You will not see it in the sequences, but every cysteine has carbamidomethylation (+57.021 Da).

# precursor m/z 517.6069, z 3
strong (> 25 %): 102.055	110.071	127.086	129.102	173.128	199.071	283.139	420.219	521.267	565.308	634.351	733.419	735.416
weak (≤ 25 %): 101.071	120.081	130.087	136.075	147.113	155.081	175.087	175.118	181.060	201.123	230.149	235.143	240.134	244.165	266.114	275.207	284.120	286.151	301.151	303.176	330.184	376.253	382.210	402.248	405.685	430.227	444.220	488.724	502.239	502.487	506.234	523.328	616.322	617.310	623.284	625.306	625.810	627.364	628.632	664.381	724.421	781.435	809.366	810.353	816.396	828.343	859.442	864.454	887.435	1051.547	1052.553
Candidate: RKW[Oxidation]EAEAVYVQR
Conf.: 70%
Peaks accounted for:
175.118 → y1
303.176 → y2
402.248 → y3
565.308 → y4
664.381 → y5
735.416 → y6
864.454 → y7
616.322 → b4
816.396 → b6
887.435 → b7
444.220 → b7 2+
286.151 → y2-NH3
859.442 → a7
101.071 → immonium Q
102.055 → immonium E
136.075 → immonium Y

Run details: The digest was prepared with trypsin. Instrument = Orbitrap Exploris 480.